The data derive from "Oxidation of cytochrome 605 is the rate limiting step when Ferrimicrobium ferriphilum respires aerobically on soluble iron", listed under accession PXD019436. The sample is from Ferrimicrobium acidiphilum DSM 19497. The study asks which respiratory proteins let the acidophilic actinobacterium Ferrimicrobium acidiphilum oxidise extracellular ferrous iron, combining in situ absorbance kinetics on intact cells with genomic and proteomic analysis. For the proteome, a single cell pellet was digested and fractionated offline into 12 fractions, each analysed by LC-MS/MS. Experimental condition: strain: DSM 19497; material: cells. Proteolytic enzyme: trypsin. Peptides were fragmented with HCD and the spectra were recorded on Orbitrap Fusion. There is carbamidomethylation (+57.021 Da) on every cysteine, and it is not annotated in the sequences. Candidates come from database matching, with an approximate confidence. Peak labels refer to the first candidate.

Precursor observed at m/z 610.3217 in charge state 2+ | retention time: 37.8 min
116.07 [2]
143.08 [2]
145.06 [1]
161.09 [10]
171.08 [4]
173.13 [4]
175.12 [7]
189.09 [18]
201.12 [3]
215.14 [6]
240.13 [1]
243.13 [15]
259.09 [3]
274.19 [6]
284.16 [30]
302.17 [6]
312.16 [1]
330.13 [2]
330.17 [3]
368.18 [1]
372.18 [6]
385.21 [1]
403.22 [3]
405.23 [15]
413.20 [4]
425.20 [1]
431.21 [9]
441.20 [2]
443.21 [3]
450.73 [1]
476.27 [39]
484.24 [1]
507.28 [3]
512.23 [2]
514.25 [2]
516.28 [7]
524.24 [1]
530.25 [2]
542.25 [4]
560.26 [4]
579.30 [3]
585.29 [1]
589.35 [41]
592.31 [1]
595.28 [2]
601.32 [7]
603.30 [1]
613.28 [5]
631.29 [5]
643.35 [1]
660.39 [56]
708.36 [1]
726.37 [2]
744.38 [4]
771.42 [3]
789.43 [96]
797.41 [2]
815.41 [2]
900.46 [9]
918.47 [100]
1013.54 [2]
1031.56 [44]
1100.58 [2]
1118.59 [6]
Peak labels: y8 at 918.47, y7 at 789.43, y6 at 660.39, y9 at 1031.56, y5 at 589.35, y4 at 476.27, b3-H2O at 284.16, b2 at 189.09, y3 at 405.23, internal-LE at 243.13, a2 at 161.09, b4 at 431.21, y8-H2O at 900.46, y9 2+ at 516.28, y1 at 175.12, prec-H2O 2+ at 601.32, y10 at 1118.59, internal-LE-CO at 215.14, y2 at 274.19, b3 at 302.17, internal-LEE at 372.18, b6 at 631.29, b6-H2O at 613.28, b4-H2O at 413.20, internal-SL-CO at 173.13, b2-H2O at 171.08, b5-H2O at 542.25, b5 at 560.26, b7 at 744.38, a4 at 403.22, y9-H2O 2+ at 507.28, internal-LEEA at 443.21, y7-H2O at 771.42, internal-SL at 201.12, internal-SLE at 330.17, internal-EE at 259.09, b7-H2O at 726.37, internal-EEA at 330.13, y9-H2O at 1013.54, b8-H2O at 797.41, y10-H2O at 1100.58, b8 at 815.41, a6 at 603.30, y8-H2O 2+ at 450.73, internal-EALA at 385.21, internal-SLE-H2O at 312.16
First choice: TSLEEALAMVR 99%
Mods: none; Error: +0.8 ppm; Bond coverage: 10 of 10; Protein: Citramalate synthase (leuA2, A0A0D8FW24); Position in protein: 80-90; Order not shown by the fragments: none